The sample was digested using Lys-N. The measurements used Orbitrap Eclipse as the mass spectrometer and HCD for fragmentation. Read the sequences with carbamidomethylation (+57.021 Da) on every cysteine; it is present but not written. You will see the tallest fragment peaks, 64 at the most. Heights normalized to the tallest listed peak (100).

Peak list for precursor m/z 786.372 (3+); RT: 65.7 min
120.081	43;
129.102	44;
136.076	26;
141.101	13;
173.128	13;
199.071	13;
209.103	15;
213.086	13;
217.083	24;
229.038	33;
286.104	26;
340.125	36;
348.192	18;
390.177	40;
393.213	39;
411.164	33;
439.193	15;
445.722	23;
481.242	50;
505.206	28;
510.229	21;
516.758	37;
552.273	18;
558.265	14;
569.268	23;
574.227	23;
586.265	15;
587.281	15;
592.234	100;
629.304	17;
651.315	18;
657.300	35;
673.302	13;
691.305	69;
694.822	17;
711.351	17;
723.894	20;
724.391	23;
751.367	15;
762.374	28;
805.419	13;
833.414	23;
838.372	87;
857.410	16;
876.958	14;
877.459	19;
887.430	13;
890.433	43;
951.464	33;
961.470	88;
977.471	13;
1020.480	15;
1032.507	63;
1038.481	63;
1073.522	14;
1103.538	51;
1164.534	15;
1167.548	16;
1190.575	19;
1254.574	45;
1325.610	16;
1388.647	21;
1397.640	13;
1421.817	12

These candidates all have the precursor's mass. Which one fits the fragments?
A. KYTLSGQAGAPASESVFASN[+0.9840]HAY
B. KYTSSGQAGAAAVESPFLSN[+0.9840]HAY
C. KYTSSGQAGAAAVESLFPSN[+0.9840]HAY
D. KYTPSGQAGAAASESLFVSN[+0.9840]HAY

Answer: D, KYTPSGQAGAAASESLFVSN[+0.9840]HAY. Matched b and y ion counts: 4 for A, 5 for B, 5 for C and 22 for D.

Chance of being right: 0.99
Identified fragments: 592.234: y5, 961.470: b10, 838.372: y7, 691.305: y6, 1032.507: b11, 1038.481: y9, 1103.538: b12, 481.242: b10^2+, 1254.574: y11, 890.433: b9, 120.081: imm F, 390.177: y3, 393.213: b3, 516.758: b11^2+, 340.125: internal SN[+0.9840]H, 411.164: internal SN[+0.9840]HA, 951.464: y8, 762.374: b7, 505.206: y4, 136.076: imm Y, 217.083: internal SE, 833.414: b8, 574.227: y5-H2O, 445.722: b9^2+, 1388.647: b15-H2O, 1190.575: b13, 651.315: b14-H2O^2+, 348.192: internal SLF, 552.273: b12^2+, 694.822: b15-H2O^2+, 1167.548: y10, 1325.610: y12, 1020.480: y9-H2O, 439.193: internal VSN[+0.9840]H, 751.367: b16-H2O^2+, 587.281: b13-NH3^2+, 209.103: internal HA, 199.071: internal SE-H2O, 805.419: a8, 673.302: y6-H2O